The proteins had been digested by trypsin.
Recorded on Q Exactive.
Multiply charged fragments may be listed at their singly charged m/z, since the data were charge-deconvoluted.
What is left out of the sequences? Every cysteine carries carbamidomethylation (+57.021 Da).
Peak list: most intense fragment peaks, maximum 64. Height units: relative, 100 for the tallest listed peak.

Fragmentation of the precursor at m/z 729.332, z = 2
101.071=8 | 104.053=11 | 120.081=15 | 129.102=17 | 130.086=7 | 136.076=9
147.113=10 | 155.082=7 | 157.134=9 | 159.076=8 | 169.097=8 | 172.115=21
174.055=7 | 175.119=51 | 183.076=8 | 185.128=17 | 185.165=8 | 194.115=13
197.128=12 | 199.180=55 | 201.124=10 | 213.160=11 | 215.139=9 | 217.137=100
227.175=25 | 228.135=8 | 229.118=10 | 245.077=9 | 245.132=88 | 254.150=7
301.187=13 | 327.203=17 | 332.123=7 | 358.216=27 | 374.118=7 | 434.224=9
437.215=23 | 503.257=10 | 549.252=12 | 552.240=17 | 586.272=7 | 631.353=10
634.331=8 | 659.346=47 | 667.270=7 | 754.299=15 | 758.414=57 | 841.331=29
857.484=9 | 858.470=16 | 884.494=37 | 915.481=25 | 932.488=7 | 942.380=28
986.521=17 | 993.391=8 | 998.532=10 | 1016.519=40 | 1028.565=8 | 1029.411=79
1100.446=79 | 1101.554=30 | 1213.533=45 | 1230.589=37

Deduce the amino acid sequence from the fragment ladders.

With m/z 729.332 and charge 2+, the precursor has a neutral mass of 1456.649 Da.

y series read C-terminus first; origin at water plus a proton (19.018):
y1 175.119: +156.101 = R
y3 437.215: +262.096 = perhaps D + F, or M + M (order unknown)
y4 552.240: +115.025 = D
y5 667.270: +115.030 = D
y6 754.299: +87.029 = S
y7 841.331: +87.032 = S
y8 942.380: +101.049 = T
y9 1029.411: +87.031 = S
y10 1100.446: +71.035 = A
y11 1213.533: +113.087 = L/I
Step from the last y ion to MH+: 244.12 = perhaps F + P, or L/I + M (order unknown)

b-ion ladder, read starting at the N-terminus, from a single proton (1.007):
b2 245.132: +244.125 = perhaps F + P, or L/I + M (order unknown)
b3 358.216: +113.084 = L/I

Partial sequence: [gap 244.125]LASTSSDD[gap 262.096]R. Each L may be isoleucine.

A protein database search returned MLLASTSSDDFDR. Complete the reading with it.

244.125: ML, 244.125 by calculation
262.096: FD, 262.095 by calculation
Peptide mass: 1456.650 Da (calculated).

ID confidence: very high
Ions assigned:
104.053: imm. M
120.081: imm. F
157.134: int LA-CO
159.076: int AS
175.119: y1
185.128: int LA
199.180: int LL-CO
217.137: a2
227.175: int LL
245.132: b2
358.216: b3
437.215: y3
552.240: y4
667.270: y5
754.299: y6
841.331: y7
942.380: y8
1029.411: y9
1100.446: y10
1213.533: y11